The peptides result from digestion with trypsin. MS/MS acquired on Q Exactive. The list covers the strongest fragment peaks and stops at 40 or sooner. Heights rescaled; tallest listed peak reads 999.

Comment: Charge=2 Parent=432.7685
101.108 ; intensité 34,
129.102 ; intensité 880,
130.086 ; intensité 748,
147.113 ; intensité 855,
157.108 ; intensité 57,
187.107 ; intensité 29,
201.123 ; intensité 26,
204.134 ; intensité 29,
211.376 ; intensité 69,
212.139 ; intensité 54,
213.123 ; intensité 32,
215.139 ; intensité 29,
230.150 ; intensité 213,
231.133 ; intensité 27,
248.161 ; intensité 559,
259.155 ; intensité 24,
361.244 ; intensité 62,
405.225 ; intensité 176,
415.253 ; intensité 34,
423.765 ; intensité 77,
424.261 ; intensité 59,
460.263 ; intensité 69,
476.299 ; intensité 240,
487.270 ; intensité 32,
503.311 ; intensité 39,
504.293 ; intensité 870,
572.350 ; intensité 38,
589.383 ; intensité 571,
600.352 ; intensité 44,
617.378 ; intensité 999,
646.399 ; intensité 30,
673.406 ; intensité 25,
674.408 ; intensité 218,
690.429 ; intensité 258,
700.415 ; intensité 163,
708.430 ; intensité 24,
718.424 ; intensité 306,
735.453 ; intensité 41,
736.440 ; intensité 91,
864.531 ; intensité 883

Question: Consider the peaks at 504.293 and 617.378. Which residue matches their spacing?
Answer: gap=113.085; residue=leucine or isoleucine (L/I); residue mass=113.084

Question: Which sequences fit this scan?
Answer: {"RFTVLTK": "almost certain, 99%"}

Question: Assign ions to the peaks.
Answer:
ion	m/z
imm K	101.108
y1-H2O	129.102
y1-NH3	130.086
y1	147.113
internal TV	201.123
internal LT	215.139
y2-H2O	230.150
y2-NH3	231.133
y2	248.161
y3	361.244
b3	405.225
internal TVLT	415.253
parent-H2O++	423.765
parent-NH3++	424.261
a4	476.299
b4-NH3	487.270
b4	504.293
a5	589.383
b5-NH3	600.352
b5	617.378
a6	690.429
b6-H2O	700.415
y6	708.430
b6	718.424
parent	864.531

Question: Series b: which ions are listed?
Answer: b3, b4, b5 and b6.

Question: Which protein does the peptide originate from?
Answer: Elongation factor Ts (tsf, P80700), residues 140 to 146.

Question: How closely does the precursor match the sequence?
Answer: The calculated m/z is 432.7687, so the error is -0.5 ppm.